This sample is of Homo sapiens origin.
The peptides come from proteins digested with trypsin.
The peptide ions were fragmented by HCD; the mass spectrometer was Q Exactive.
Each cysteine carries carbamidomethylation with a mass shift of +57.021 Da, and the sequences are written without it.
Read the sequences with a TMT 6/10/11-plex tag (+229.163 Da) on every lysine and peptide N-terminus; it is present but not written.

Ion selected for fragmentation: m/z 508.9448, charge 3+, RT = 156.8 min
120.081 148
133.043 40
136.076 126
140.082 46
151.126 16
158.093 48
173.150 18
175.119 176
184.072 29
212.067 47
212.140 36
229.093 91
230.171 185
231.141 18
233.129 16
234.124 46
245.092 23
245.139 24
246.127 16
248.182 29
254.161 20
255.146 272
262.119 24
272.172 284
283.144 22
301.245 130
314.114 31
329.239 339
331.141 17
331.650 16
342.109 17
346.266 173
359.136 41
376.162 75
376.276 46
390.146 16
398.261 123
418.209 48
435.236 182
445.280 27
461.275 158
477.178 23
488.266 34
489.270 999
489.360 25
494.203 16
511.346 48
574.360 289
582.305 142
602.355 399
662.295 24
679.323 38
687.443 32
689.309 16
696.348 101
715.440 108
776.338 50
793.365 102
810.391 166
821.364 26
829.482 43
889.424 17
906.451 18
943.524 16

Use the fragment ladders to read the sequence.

In neutral form, the 3+ precursor at m/z 508.9448 has a mass of 1523.813 Da.

Reading the y ions from the C-terminus, with water plus a proton (19.018) as the start:
y1 175.119: +156.101 = R
y2 272.172: +97.053 = P
y3 435.236: +163.064 = Y
y4 582.305: +147.069 = F
y5 696.348: +114.043 = N
y6 810.391: +114.043 = N
What is left from the last y ion to MH+: 714.43 = residues not identified by this step

b ladder as read from the N-terminus, with a proton (1.007) as the base:
b1 329.239: +328.232 = V with the terminal +229.16
b2 489.270: +160.031 = C(+57.02)
b3 602.355: +113.085 = L/I
b4 715.440: +113.085 = L/I
b5 829.482: +114.042 = N
b6 943.524: +114.042 = N

Peptide match VCLLNNFYPR; calc. mass 1523.812 Da. The steps do not tell L from I, so the letters chosen there are not shown by the ladders.

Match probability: 0.99
Identified fragments:
175.119	y1+
272.172	y2+
435.236	y3+
582.305	y4+
696.348	y5+
810.391	y6+
329.239	b1+
489.270	b2+
602.355	b3+
715.440	b4+
829.482	b5+
943.524	b6+
158.093	y1-NH3+
254.161	y2-H2O+
255.146	y2-NH3+
418.209	y3-NH3+
283.144	y4-NH3++
679.323	y5-NH3+
793.365	y6-NH3+
906.451	y7-NH3+
301.245	a1+
461.275	a2+
574.360	a3+
687.443	a4+
229.093	int NN
234.124	int NF-CO
262.119	int NF
376.162	int NNF
120.081	imm F
133.043	imm C(cam)
136.076	imm Y
230.171	tag ion